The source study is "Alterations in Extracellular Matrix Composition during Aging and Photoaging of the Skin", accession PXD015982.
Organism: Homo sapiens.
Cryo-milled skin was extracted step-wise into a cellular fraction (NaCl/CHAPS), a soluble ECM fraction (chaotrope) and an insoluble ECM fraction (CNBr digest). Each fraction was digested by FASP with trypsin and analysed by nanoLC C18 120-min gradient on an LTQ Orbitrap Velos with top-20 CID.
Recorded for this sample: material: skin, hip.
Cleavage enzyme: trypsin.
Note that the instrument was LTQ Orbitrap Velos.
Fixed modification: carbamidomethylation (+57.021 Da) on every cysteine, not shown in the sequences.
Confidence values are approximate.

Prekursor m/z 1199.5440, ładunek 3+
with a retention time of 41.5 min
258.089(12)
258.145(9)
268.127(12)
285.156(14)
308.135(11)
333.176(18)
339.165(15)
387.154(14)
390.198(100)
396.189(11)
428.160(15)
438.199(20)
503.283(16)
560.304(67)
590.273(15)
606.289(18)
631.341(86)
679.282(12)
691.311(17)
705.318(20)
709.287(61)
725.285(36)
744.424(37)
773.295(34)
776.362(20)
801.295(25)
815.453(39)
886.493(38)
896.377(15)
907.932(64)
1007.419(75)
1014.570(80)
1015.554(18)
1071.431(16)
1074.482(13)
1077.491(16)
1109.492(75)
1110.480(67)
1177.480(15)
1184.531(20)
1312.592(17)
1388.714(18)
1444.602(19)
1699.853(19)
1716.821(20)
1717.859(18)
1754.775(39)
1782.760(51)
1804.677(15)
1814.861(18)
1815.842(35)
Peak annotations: y3 +GEK at 333.176; y4 +G at 390.198; y5 +I at 503.283; y6 +G at 560.304; y7 +A at 631.341; y8 +I at 744.424; y9 +A at 815.453; y10 +A at 886.493; y12 +GA at 1014.570; y20 at 1814.861; y20^2+ at 907.932; b8 at 709.287; b11 +P[+15.9949]GQ at 1007.419; b13 +P[+15.9949]G at 1177.480; b16 +PP[+15.9949]G at 1444.602; b20 at 1782.760; y2-18 at 258.145; a20 at 1754.775; internal PC at 258.089; internal P[+15.9949]GP at 268.127; internal GVGA at 285.156; internal GHP[+15.9949] at 308.135; internal P[+15.9949]PGA at 339.165; internal QP[+15.9949]GP at 396.189; internal P[+15.9949]GPC at 428.160; internal P[+15.9949]GPP[+15.9949]G at 438.199
Leading candidate: GSEGSPGHP[+15.9949]GQP[+15.9949]GPP[+15.9949]GP[+15.9949]PGAP[+15.9949]GPCCGGVGAAAIAGIGGEK
Chance of being right: 15%
Competing matches: GSEGSPGHP[+15.9949]GQP[+15.9949]GP[+15.9949]PGPP[+15.9949]GAP[+15.9949]GPCCGGVGAAAIAGIGGEK (prob. 15%)
Positional isomers that this scan does not fully resolve.